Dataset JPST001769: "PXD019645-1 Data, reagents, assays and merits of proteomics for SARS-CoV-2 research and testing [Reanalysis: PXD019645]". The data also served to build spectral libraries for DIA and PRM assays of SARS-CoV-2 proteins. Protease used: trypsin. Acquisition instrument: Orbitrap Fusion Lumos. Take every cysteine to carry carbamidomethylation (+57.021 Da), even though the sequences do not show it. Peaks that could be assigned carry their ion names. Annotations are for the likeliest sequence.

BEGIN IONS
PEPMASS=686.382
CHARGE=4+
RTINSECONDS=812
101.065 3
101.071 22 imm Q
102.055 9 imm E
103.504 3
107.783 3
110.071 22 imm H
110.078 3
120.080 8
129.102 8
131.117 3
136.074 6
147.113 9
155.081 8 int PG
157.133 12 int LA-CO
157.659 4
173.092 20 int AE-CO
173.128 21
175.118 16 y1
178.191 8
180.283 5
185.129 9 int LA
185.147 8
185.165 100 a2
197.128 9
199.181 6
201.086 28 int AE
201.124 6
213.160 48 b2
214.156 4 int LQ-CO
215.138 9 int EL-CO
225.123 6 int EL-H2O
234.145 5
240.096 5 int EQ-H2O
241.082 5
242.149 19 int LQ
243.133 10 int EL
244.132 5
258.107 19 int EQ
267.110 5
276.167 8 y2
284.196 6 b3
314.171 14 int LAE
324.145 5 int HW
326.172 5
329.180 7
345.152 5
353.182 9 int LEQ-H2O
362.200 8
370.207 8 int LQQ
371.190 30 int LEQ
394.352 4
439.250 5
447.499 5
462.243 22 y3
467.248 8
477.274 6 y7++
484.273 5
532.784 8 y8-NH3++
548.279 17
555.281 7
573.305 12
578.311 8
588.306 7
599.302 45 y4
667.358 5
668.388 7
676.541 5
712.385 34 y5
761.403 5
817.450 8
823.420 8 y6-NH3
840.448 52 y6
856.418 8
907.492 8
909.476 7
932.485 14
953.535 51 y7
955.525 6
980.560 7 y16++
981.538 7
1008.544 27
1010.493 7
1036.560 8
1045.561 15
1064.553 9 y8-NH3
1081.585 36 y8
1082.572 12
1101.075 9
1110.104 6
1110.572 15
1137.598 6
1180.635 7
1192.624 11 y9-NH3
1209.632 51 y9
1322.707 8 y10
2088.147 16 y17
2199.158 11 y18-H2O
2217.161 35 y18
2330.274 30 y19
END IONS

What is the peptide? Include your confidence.
VLAELEQERPGVVLQQLQLHWTR (near certain, 99%)